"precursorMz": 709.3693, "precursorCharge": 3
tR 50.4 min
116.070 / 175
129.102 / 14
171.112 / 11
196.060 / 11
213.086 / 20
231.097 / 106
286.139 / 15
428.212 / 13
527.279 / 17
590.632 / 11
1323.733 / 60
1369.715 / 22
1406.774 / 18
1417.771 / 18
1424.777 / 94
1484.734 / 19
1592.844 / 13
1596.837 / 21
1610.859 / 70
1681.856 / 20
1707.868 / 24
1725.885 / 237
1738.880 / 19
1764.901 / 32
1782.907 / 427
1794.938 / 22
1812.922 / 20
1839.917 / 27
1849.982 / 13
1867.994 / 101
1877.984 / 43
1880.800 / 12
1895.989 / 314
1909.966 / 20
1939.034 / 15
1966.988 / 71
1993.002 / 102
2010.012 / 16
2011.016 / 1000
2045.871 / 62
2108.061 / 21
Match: TPTQVKNRPTSITWDGLDP
Match probability: 99%
Modifications: none | Formula: C93H148N26O31 | Monoisotopic mass: 2125.0804 Da | Precursor error: +2.7 ppm | Cleavages seen: 9 of 18 | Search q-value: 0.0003 | Protein match: Phosphatidylethanolamine-binding protein 1 (PEBP1, P13696) | Measured neutral mass: 2125.086 Da
Matched peaks: 116.070 y1, 171.112 a2, 213.086 y2-H2O, 231.097 y2, 286.139 internal PTS, 428.212 b4, 527.279 b5, 1323.733 b12, 1406.774 b13-H2O, 1424.777 b13, 1592.844 b14-H2O, 1610.859 b14, 1681.856 y15-NH3, 1707.868 b15-H2O, 1725.885 b15, 1764.901 b16-H2O, 1782.907 b16, 1867.994 a17, 1877.984 b17-H2O, 1895.989 b17, 1909.966 y17-H2O, 1993.002 b18-H2O, 2011.016 b18

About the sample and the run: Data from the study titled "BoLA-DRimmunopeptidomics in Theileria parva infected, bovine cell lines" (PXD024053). The sample derives from Bos taurus. No protease was used to prepare these peptides.